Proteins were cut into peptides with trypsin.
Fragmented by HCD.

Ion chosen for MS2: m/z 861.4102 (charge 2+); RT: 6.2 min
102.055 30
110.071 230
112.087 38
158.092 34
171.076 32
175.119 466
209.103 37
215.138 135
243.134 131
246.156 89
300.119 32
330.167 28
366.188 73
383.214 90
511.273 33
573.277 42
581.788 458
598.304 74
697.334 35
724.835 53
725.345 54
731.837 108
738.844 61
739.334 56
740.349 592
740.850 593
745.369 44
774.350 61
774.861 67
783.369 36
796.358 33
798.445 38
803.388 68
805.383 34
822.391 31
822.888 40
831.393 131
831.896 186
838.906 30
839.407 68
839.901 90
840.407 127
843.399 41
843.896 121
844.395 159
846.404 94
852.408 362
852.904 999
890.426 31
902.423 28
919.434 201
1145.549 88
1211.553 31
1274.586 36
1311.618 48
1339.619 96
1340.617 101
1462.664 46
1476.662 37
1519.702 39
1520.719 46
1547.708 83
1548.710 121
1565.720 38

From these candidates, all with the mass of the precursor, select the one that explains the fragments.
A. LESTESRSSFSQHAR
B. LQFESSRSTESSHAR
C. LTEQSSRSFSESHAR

Option: A; peptide: LESTESRSSFSQHAR. Per candidate, the matched b and y ions number 19 for A, 9 for B and 9 for C.

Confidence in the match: near certain
Peak labels: [(102.06, "E immonium"), (110.07, "H immonium"), (112.09, "R-NH3 immonium"), (158.09, "y1-NH3"), (175.12, "y1"), (209.10, "internal HA"), (215.14, "a2"), (243.13, "b2"), (246.16, "y2"), (330.17, "b3"), (366.19, "y3-NH3"), (383.21, "y3"), (511.27, "y4"), (573.28, "y10-NH3(2+)"), (581.79, "y10(2+)"), (598.30, "y5"), (731.84, "y13-NH3(2+)"), (738.84, "b13(2+)"), (740.35, "y13(2+)"), (740.85, "y13(2+)+i"), (745.37, "y6"), (774.35, "b14(2+)"), (796.36, "y14-NH3(2+)"), (803.39, "b7"), (852.41, "parent-H2O(2+)"), (852.90, "parent-NH3(2+)"), (890.43, "b8"), (919.43, "y8"), (1145.55, "y10-NH3"), (1211.55, "b11"), (1274.59, "y11-NH3"), (1311.62, "a12"), (1339.62, "b12"), (1340.62, "b12+i"), (1462.66, "y13-NH3"), (1476.66, "b13"), (1519.70, "a14"), (1547.71, "b14"), (1548.71, "b14+i")]